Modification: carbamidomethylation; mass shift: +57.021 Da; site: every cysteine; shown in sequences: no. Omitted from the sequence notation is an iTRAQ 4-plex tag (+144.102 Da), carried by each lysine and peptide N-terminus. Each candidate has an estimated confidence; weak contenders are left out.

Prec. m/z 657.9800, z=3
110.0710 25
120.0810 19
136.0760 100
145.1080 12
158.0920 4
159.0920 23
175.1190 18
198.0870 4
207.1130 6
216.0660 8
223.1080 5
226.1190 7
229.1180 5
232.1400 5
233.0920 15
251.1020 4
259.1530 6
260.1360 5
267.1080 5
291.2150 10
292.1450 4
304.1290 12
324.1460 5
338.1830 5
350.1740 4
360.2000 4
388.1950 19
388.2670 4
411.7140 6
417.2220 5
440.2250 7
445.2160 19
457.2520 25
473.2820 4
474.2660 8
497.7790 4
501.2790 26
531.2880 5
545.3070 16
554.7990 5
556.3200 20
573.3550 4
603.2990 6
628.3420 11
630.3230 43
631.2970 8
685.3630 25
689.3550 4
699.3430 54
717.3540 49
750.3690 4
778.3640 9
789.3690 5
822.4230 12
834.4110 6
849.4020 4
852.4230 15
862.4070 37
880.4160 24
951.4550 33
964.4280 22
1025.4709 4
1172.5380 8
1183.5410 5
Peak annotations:
* 175.1190 = y1 +R
* 232.1400 = y2 +G
* 360.2000 = y3 +Q
* 457.2520 = y4 +P
* 556.3200 = y5 +V
* 685.3630 = y6 +E
* 822.4230 = y7 +H
* 411.7140 = y7(2+)
* 260.1360 = b1 +D
* 445.2160 = b3 +GQ
* 631.2970 = b4 +W
* 778.3640 = b5 +F
* 849.4020 = b6 +A
* 964.4280 = b7 +D
* 158.0920 = y1-NH3
* 440.2250 = y4-NH3
* 417.2220 = a3
* 603.2990 = a4
* 750.3690 = a5
* 110.0710 = Imm-H
* 120.0810 = Imm-F
* 159.0920 = Imm-W
* 145.1080 = intact tag
Match: DGQWFADWHEVPQGR (98%)
Modified residues: only the fixed ones; Formula: C87[13C]3H122N25[15N]O25; Calculated mass: 1970.9145 Da; Error: +1.8 ppm; Protein match: RNA cytosine C(5)-methyltransferase NSUN2 (Nsun2, Q1HFZ0); Protein positions: 370-384; Species: Mus musculus; Precursor neutral mass: 1970.918 Da; Stretches of unproven order: G2-Q3

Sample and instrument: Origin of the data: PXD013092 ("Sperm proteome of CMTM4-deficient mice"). Species: Mus musculus. enzyme=trypsin. The spectra were recorded on Q Exactive.